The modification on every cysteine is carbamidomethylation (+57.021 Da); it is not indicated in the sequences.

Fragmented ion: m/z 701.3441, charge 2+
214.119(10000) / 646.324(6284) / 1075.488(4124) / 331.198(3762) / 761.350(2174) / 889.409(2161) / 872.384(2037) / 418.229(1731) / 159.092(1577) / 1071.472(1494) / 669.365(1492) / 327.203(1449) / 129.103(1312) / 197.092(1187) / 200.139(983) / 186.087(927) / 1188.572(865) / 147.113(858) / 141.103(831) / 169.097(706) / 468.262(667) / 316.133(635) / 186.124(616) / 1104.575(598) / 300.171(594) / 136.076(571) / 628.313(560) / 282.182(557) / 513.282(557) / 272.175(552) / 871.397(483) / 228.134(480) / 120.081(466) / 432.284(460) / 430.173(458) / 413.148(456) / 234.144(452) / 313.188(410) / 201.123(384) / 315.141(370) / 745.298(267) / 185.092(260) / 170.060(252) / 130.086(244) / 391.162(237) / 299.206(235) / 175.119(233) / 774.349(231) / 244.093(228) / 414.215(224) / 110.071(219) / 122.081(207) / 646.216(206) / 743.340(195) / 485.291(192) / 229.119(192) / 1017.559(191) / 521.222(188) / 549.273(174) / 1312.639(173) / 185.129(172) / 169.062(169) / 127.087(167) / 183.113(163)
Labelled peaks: 147.113 -> y1, 234.144 -> y2, 331.198 -> y3, 418.229 -> y4, 549.273 -> y5, 646.324 -> y6, 761.350 -> y7, 889.409 -> y8, 1075.488 -> y9, 1188.572 -> y10, 214.119 -> b2, 327.203 -> b3, 513.282 -> b4, 129.103 -> y1-H2O, 130.086 -> y1-NH3, 313.188 -> y3-H2O, 628.313 -> y6-H2O, 743.340 -> y7-H2O, 871.397 -> y8-H2O, 872.384 -> y8-NH3, 197.092 -> b2-NH3, 186.124 -> a2, 299.206 -> a3, 185.092 -> SP internal, 200.139 -> NI-CO internal, 228.134 -> NI internal, 244.093 -> QD internal, 272.175 -> IW-CO internal, 300.171 -> IW internal, 316.133 -> PMS internal, 414.215 -> NIW internal, 430.173 -> WQD internal, 159.092 -> imm(W)
Best candidate: VNIWQDPMSPSK (99%)
Calculated mass: 1400.6758 Da | Error: -1.6 ppm | Share of listed intensity explained: 78% | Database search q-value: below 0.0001 | Precursor neutral mass: 1400.674 Da | Residues the ladder does not order: V1-N2

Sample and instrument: Taxon: Solanum lycopersicum. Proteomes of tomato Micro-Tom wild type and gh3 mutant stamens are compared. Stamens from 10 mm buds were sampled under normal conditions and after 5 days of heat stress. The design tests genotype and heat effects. Conditions of this sample: strain: Micro-Tom; material: stamens from 10 mm floral buds. Protease: trypsin. The mass spectrometer was Q Exactive.